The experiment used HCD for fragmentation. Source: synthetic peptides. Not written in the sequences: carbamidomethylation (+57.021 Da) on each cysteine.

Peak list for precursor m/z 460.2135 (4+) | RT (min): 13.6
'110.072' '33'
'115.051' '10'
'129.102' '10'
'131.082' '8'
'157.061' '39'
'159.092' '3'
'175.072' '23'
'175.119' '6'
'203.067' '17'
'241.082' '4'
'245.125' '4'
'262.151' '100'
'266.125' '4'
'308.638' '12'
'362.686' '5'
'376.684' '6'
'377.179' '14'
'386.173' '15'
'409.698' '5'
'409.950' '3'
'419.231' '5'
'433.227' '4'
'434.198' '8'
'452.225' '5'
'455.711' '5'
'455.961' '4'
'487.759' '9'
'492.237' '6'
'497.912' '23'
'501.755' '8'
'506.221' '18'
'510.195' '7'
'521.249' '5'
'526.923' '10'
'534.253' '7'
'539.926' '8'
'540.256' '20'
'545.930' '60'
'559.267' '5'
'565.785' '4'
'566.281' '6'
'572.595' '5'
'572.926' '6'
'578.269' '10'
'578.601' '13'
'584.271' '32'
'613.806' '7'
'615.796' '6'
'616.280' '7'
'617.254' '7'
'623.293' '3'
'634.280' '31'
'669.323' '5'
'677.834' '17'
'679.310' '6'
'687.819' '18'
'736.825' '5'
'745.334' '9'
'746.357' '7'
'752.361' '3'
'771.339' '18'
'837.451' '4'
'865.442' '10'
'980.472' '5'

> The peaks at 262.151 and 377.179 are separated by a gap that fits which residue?
The observed gap, 115.028, agrees with the residue mass of aspartate (D), 115.027.

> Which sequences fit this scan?
SDGSHQRWIHQEDSR, firm

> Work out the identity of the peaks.
175.12	y(1)
262.15	y(2)
377.18	y(3)
506.22	y(4)
634.28	y(5)
771.34	y(6)
386.17	y(6)^2
613.81	y(9)^2
677.83	y(10)^2
452.23	y(10)^3
746.36	y(11)^2
497.91	y(11)^3
526.92	y(12)^3
545.93	y(13)^3
409.70	y(13)^4
584.27	y(14)^3
203.07	b(2)
534.25	b(9)^2
245.13	y(2)-NH3
617.25	y(5)-NH3
308.64	y(5)-H2O^2
434.20	y(7)-NH3^2
669.32	y(10)-NH3^2
175.07	a(2)
455.71	p-H2O^4
455.96	p-NH3^4
266.13	HQ internal
510.20	HQED internal
110.07	Imm-H
159.09	Imm-W
409.95	y(13)^4+i